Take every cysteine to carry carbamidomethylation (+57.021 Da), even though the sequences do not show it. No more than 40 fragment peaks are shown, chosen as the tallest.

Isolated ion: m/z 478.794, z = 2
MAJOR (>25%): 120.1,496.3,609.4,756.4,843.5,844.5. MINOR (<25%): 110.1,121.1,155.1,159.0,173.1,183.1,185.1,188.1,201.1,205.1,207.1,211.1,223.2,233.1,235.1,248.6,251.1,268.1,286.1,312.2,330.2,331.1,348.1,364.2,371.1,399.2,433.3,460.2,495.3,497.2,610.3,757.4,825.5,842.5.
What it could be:
1. ISFLPLTR(+10)	99%
Modifications: a heavy SILAC label on R8
Formula: C39[13C]6H75N7[15N]4O11
Theoretical neutral mass: 955.5730 Da
Intensity explained: 80%
Backbone bonds with an ion: 7 of 7
Protein's organism: Homo sapiens
Order not fixed by the main ion series: none
Ion assignments: 185.1 [y1] | 286.1 [y2] | 399.2 [y3] | 496.3 [y4] | 248.6 [y4^2] | 609.4 [y5] | 756.4 [y6] | 843.5 [y7] | 201.1 [b2] | 348.1 [b3] | 268.1 [y2-H2O] | 825.5 [y7-H2O] | 183.1 [b2-H2O] | 330.2 [b3-H2O] | 173.1 [a2] | 433.3 [a4] | 120.1 [imm(F)] | 497.2 [y4 13C] | 610.3 [y5 13C] | 757.4 [y6 13C] | 844.5 [y7 13C]

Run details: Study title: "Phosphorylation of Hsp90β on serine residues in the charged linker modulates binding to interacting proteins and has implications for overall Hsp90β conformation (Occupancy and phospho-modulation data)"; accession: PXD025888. The biological source of the sample is Homo sapiens. Measured on Orbitrap Fusion. Fragment tolerance: 0.5 m/z.